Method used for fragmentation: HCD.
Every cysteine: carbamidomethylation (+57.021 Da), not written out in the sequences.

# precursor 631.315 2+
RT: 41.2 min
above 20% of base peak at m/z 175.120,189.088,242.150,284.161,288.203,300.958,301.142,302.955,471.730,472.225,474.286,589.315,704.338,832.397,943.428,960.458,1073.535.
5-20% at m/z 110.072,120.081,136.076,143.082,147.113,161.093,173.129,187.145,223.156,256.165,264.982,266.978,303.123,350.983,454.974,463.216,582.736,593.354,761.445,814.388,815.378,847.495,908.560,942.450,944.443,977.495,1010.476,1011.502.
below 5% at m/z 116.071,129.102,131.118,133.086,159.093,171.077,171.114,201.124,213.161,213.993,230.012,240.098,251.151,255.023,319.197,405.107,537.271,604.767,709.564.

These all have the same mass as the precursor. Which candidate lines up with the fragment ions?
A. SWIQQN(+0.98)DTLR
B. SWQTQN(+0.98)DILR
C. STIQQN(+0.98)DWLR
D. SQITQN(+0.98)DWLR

C

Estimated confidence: very high, 99%
Fragment ions: 159.093 imm W | 161.093 a2 | 171.077 b2-H2O | 175.120 y1 | 189.088 b2 | 242.150 IQ internal | 284.161 b3-H2O | 288.203 y2 | 471.730 y7-H2O²⁺ | 472.225 y7-NH3²⁺ | 474.286 y3 | 537.271 y8²⁺ | 589.315 y4 | 704.338 y5 | 814.388 y6-H2O | 815.378 y6-NH3 | 832.397 y6 | 942.450 y7-H2O | 943.428 y7-NH3 | 960.458 y7 | 1073.535 y8